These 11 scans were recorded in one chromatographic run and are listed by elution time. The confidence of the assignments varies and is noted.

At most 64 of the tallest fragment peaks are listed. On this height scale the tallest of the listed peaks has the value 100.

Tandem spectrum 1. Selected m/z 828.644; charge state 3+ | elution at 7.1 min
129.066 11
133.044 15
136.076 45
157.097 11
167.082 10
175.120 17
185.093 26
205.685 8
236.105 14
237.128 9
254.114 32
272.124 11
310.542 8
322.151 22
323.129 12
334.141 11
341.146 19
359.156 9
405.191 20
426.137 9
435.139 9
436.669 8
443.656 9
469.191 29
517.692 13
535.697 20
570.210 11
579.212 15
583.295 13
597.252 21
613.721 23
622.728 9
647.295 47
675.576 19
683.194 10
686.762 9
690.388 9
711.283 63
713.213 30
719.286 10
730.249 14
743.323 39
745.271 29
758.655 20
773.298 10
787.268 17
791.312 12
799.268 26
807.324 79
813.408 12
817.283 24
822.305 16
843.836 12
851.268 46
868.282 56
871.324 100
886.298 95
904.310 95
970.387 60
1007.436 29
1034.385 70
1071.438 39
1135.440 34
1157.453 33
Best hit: QHM(+15.99)DSDSSPSSSSTYC(+57.02)NQMM(+31.99)R (about even, 50%) / QHM(+15.99)DSDSSPSSSSTYC(+57.02)NQM(+31.99)MR (about even, 40%)
Marked peaks, assuming the first: immonium C(cam) at 133.044; immonium Y at 136.076; int. SP-CO at 157.097; int. SP-H2O at 167.082; y1 at 175.120; int. SP at 185.093; int. SSP-H2O at 254.114; int. SSP at 272.124; int. SSPS at 359.156; b8-H2O++ at 443.656; y3 at 469.191; y7++ at 517.692; b10-H2O++ at 535.697; b11-H2O++ at 579.212; y4 at 597.252; b12-H2O++ at 622.728; y5 at 711.283; b6-NH3 at 713.213; b6 at 730.249; b7-H2O at 799.268; b7 at 817.283; y6 at 871.324; b8-H2O at 886.298; b8 at 904.310; y7 at 1034.385; y8 at 1135.440

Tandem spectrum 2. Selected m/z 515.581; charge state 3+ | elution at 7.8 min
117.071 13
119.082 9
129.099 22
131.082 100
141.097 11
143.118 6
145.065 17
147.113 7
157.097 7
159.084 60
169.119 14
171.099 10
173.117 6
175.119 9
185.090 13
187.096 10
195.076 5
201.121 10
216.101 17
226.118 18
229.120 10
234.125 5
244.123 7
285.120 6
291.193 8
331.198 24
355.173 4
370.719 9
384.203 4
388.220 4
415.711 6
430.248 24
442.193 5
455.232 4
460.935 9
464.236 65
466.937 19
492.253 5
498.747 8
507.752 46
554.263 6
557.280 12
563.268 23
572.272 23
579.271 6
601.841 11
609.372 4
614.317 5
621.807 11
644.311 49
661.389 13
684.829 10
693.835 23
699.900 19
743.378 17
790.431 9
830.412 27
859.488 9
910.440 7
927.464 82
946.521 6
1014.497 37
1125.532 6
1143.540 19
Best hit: SAGSVESPSVSSTH(+57.02)R (more likely than not, 70%)
Marked peaks: a2 at 131.082; int. SP-CO at 157.097; y1 at 175.119; int. SP at 185.090; b3 at 216.101; int. VE at 229.120; b4-H2O at 285.120; y7++ at 415.711; y8-H2O++ at 455.232; y8++ at 464.236; y9-H2O++ at 498.747; y9++ at 507.752; y4 at 557.280; y10-H2O++ at 563.268; y10++ at 572.272; y11++ at 621.807; y5 at 644.311; y13-H2O++ at 684.829; y13++ at 693.835; y6 at 743.378; y7 at 830.412; y8-NH3 at 910.440; y8 at 927.464; y9 at 1014.497; y10-H2O at 1125.532; y10 at 1143.540

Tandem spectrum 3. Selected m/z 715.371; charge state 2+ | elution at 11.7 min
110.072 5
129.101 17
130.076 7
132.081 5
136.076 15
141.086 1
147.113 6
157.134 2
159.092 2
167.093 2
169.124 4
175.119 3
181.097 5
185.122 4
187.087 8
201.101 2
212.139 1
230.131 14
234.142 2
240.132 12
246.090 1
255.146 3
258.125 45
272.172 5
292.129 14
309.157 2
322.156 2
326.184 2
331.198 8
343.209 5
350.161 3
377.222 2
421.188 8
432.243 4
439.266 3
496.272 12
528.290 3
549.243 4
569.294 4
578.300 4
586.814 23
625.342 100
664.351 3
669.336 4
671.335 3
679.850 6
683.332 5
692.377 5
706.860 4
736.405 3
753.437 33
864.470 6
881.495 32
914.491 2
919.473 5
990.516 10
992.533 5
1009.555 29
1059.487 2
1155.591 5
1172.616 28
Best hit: AWYQQKPGQAPR (almost certain, 99%)
PTMs: none | Calculated mass: 1428.7262 Da
Marked peaks: immonium Y at 136.076; immonium W at 159.092; y1 at 175.119; a2 at 230.131; y2-NH3 at 255.146; b2 at 258.125; y2 at 272.172; int. YQ at 292.129; y3-NH3 at 326.184; y3 at 343.209; y7++ at 377.222; b3 at 421.188; y5 at 528.290; b4 at 549.243; y10-NH3++ at 578.300; y10++ at 586.814; y6 at 625.342; y11-NH3++ at 671.335; y11++ at 679.850; prec-NH3++ at 706.860; y7-NH3 at 736.405; y7 at 753.437; y8-NH3 at 864.470; y8 at 881.495; y9-NH3 at 992.533; y9 at 1009.555; y10-NH3 at 1155.591; y10 at 1172.616

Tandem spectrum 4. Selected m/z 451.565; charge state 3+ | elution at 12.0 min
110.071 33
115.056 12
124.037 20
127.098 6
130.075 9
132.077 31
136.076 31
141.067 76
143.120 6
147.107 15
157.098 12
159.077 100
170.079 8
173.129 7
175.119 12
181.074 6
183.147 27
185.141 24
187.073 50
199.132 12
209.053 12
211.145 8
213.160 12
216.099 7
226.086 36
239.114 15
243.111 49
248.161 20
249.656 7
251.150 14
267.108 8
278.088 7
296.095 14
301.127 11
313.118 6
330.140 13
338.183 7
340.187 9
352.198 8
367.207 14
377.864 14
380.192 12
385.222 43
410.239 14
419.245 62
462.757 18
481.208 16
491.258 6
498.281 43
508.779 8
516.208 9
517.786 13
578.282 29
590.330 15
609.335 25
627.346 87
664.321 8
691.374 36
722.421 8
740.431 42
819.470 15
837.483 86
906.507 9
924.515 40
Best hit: no peptide assigned

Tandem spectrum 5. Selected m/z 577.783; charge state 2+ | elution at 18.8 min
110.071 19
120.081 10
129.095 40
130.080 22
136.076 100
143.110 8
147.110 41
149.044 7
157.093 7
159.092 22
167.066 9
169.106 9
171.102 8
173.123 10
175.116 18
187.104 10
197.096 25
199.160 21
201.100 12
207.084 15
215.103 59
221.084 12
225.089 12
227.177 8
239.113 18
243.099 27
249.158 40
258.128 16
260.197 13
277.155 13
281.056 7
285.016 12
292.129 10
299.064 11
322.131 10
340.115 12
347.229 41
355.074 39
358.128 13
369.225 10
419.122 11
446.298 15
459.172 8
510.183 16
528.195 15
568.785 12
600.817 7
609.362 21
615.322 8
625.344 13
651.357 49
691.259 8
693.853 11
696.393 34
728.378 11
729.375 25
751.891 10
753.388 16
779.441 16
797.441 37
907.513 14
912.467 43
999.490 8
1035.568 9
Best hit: (+26.02)-ESDTSYVSLK (highly likely, 90%)
PTMs: an acetaldehyde adduct on the N-terminus | Calculated mass: 1153.5503 Da
Marked peaks: immonium Y at 136.076; a2 at 215.103; b2-H2O at 225.089; b2 at 243.099; y2 at 260.197; b3-H2O at 340.115; y3 at 347.229; b3 at 358.128; y4 at 446.298; b4 at 459.172; b5-H2O at 528.195; y5 at 609.362; b6-H2O at 691.259; y6 at 696.393; y7 at 797.441; y8 at 912.467

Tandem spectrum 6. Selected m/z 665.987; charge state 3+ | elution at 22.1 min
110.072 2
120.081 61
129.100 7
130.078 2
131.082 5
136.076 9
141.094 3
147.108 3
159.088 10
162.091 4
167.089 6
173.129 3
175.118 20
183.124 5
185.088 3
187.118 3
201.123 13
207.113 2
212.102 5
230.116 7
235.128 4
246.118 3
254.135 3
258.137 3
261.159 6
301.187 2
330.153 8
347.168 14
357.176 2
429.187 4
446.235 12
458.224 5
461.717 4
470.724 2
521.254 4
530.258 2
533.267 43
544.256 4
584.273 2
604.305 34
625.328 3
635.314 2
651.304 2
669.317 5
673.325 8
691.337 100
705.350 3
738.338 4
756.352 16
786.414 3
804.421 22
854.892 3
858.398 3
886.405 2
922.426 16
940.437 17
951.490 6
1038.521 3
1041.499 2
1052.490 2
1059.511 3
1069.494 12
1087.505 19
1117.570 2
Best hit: C(+57.02)AIQMTQSPSSLSASVGDR with an M+1 precursor (highly likely, 90%)
PTMs: carbamidomethylation on C1 | Calculated mass: 1993.9197 Da
Marked peaks: int. SL-CO at 173.129; y1 at 175.118; int. SL at 201.123; y3 at 347.168; y4 at 446.235; y5 at 533.267; y6 at 604.305; y7-H2O at 673.325; y7 at 691.337; y8-H2O at 786.414; y8 at 804.421

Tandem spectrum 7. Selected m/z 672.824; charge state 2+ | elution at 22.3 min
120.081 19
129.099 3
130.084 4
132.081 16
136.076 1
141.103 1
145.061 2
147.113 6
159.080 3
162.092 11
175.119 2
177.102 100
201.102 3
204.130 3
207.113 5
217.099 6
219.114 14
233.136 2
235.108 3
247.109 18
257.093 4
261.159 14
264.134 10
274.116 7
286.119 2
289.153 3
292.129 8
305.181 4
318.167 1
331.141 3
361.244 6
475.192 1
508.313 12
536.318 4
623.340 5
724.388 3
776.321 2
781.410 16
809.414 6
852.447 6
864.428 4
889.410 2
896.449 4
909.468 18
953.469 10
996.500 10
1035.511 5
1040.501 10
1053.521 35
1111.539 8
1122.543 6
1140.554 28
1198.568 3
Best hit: not identified

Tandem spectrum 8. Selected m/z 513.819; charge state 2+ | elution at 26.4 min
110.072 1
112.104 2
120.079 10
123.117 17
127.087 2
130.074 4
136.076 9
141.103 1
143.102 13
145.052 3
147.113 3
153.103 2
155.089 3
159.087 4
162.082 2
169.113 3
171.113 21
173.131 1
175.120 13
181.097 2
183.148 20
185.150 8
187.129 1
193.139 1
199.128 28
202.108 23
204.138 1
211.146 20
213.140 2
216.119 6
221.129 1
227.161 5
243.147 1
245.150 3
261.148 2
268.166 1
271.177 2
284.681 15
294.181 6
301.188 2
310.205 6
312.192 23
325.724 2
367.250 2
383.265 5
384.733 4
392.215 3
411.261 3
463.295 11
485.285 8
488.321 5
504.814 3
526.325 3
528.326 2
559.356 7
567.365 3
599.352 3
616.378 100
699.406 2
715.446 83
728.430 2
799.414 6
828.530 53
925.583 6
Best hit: TPLVGASLLR (almost certain, 99%)
PTMs: none | Calculated mass: 1025.6233 Da
Marked peaks: a2 at 171.113; y1 at 175.120; b2-H2O at 181.097; int. PL-CO at 183.148; int. PL at 211.146; y2-NH3 at 271.177; b3-H2O at 294.181; b3 at 312.192; a4 at 383.265; b4 at 411.261; y9++ at 463.295; y4 at 488.321; prec-H2O++ at 504.814; y5 at 559.356; y6-NH3 at 599.352; y6 at 616.378; y7 at 715.446; y8 at 828.530; y9 at 925.583

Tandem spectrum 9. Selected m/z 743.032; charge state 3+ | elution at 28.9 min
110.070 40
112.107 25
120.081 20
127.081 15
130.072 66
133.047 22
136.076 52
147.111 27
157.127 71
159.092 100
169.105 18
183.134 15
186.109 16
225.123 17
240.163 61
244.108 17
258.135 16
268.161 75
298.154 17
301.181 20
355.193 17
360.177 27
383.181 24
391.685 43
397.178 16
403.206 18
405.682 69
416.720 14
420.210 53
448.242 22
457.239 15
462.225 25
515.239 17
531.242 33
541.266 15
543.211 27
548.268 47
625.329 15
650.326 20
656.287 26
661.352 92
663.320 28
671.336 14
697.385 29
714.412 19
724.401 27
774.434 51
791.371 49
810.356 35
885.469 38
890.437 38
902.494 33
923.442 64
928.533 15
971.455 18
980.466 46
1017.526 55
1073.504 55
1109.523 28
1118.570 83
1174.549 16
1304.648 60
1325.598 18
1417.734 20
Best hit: (+26.02)-LQSGTHC(+57.02)LWTDQLLQGSEK (about even, 60%)
Marked peaks: immonium H at 110.070; y1 at 147.111; immonium W at 159.092; b7++ at 405.682; y4 at 420.210; b8++ at 462.225; y5-NH3 at 531.242; y5 at 548.268; b6 at 650.326; y6 at 661.352; y7 at 774.434; b7 at 810.356; y8-NH3 at 885.469; y8 at 902.494; b8 at 923.442; y17-H2O++ at 971.455; y17++ at 980.466; y9 at 1017.526; b9 at 1109.523; y10 at 1118.570; y11 at 1304.648; b11 at 1325.598; y12 at 1417.734

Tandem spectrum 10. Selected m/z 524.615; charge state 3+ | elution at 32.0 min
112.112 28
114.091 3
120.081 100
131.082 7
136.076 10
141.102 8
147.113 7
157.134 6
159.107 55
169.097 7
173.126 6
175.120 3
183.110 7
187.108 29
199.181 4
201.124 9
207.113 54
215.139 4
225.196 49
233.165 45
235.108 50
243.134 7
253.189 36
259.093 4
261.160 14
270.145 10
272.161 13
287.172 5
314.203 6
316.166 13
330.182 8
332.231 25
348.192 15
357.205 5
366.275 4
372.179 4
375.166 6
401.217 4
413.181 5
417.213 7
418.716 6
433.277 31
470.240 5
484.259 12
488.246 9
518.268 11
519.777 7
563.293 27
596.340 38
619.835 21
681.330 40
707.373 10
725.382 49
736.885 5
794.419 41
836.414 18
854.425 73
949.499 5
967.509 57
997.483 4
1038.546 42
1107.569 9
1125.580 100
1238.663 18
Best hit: VSFLSALEEYTK(+57.02)K (highly likely, 85%) / VSFLSALEEYTKK(+57.02) (less likely, 5%)
PTMs: carbamidomethylation on K12 | Calculated mass: 1570.8243 Da
Marked peaks, assuming the first: immonium F at 120.081; immonium Y at 136.076; y1 at 147.113; b2-H2O at 169.097; b2 at 187.108; int. LS at 201.124; int. SF-CO at 207.113; int. LE-CO at 215.139; int. FL-CO at 233.165; int. SF at 235.108; int. LE at 243.134; int. EE at 259.093; int. FL at 261.160; int. LSA at 272.161; int. TK(+57.02) at 287.172; b3-H2O at 316.166; int. SFL-H2O at 330.182; y2 at 332.231; int. SFL at 348.192; int. LEE at 372.179; y6-H2O++ at 418.716; y3 at 433.277; y7++ at 484.259; y8++ at 519.777; y9++ at 563.293; y4 at 596.340; y10++ at 619.835; y5-H2O at 707.373; y5 at 725.382; y12++ at 736.885; y6-H2O at 836.414; y6 at 854.425; y7-H2O at 949.499; y7 at 967.509; y8 at 1038.546; y9-H2O at 1107.569; y9 at 1125.580; y10 at 1238.663

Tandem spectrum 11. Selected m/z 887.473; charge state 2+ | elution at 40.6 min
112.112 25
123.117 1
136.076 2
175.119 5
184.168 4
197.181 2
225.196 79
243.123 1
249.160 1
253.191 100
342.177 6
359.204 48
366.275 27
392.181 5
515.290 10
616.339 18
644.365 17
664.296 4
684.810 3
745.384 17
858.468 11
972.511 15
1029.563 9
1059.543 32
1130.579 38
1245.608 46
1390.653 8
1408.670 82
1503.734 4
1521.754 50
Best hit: (+26.02)-LLIYDASNLETGVPSR (more likely than not, 80%)
Marked peaks: a1 at 112.112; immonium Y at 136.076; y1 at 175.119; a2 at 225.196; b2 at 253.191; y3-NH3 at 342.177; y3 at 359.204; b3 at 366.275; int. IYD at 392.181; y5 at 515.290; y6 at 616.339; b5 at 644.365; y7 at 745.384; y8 at 858.468; y9 at 972.511; b9 at 1029.563; y10 at 1059.543; y11 at 1130.579; y12 at 1245.608; y13-H2O at 1390.653; y13 at 1408.670; y14-H2O at 1503.734; y14 at 1521.754

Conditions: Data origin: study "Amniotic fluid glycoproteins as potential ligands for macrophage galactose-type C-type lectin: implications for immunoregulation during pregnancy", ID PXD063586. Derived from Homo sapiens. The study tests whether human amniotic fluid glycoproteins bind the macrophage galactose-type C-type lectin (MGL, CLEC10A), a possible immunoregulatory route during pregnancy. Amniotic fluid proteins were isolated by MGL pull-down and by the GalNAc-binding lectins WFL and VVL, and identified by LC-MS/MS. MGL-isolated proteins were also separated by gel into fractions. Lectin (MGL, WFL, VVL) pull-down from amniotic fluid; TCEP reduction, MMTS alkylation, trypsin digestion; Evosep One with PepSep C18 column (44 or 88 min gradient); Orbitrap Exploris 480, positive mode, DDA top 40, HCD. Sample details: material: amniotic fluid. The peptides come from proteins digested with trypsin. Data acquired on Orbitrap Exploris 480.